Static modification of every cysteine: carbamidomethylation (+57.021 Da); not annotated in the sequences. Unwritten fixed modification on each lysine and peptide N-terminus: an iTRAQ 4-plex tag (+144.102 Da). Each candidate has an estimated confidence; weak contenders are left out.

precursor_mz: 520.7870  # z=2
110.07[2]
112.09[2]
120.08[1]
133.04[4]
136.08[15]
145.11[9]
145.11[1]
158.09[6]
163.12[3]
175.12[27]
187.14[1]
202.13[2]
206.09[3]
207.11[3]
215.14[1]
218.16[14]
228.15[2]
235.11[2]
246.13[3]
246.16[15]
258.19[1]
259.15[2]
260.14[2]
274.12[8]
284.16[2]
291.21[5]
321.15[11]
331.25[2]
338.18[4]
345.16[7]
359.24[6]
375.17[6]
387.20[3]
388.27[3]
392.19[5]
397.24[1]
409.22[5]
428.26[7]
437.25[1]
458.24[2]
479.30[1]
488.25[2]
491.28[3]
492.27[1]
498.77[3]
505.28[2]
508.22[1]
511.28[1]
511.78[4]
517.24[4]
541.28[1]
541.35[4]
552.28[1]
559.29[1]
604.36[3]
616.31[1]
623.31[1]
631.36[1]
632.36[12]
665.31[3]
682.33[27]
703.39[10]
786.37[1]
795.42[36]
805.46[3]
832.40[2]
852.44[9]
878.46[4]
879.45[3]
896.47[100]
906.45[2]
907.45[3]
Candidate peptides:
- TICLAYR - 0.45
- TICIAYR - 0.45
- TLCIAYR - 0.05
Leucine and isoleucine cannot be told apart here.
Neutral mass: 1039.559 Da
Explained peaks, assuming the first:
* 112.09 = imm(R-NH3)
* 133.04 = imm(C(cam))
* 136.08 = imm(Y)
* 145.11 = cleaved tag
* 158.09 = y1-NH3
* 175.12 = y1
* 207.11 = int. AY-CO
* 218.16 = a1
* 235.11 = int. AY
* 246.13 = int. IC-CO
* 246.16 = b1
* 274.12 = int. IC
* 321.15 = y2-NH3
* 331.25 = a2
* 338.18 = y2
* 345.16 = int. CLA
* 359.24 = b2
* 387.20 = int. ICL
* 392.19 = y3-NH3
* 409.22 = y3
* 458.24 = int. ICLA
* 491.28 = a3
* 505.28 = y4-NH3
* 508.22 = int. CLAY
* 511.78 = prec-H2O^2
* 604.36 = a4
* 632.36 = b4
* 665.31 = y5-NH3
* 682.33 = y5
* 703.39 = b5
* 795.42 = y6

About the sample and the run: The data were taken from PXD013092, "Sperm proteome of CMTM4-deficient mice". This sample is of Mus musculus origin. The sample: material: sperm; itraq mix: Cmtm4 knockout and wild type. Proteins were proteolysed with trypsin. For these measurements the instrument was Q Exactive.